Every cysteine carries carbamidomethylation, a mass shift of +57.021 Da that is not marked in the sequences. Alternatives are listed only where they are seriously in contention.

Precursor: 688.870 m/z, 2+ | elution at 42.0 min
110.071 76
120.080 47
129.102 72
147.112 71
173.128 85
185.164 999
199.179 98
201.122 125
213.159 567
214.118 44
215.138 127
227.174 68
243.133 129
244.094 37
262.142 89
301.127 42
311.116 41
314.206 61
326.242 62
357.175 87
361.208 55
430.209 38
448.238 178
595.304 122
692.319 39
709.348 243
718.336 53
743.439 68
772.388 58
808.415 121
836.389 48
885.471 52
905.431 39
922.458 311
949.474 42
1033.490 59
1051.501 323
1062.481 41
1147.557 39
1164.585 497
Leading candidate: VILENVNFSVDK
Probability: 99%
Modified residues: none; Intensity explained: 82%; Order not shown by the fragments: V1-I2, V10-D11
Fragment matches:
imm. F 120.080
y1-H2O 129.102
y1 147.112
a2 185.164
IL-CO internal 199.179
b2 213.159
NV internal 214.118
LE-CO internal 215.138
IL internal 227.174
LE internal 243.133
b3 326.242
LEN internal 357.175
y3 361.208
y4 448.238
y5 595.304
y6-NH3 692.319
y6 709.348
y7 808.415
y8-NH3 905.431
y8 922.458
y9-H2O 1033.490
y9 1051.501
y10-NH3 1147.557
y10 1164.585

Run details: The peptides result from digestion with trypsin. Instrument = Orbitrap Exploris 480; fragmentation = HCD.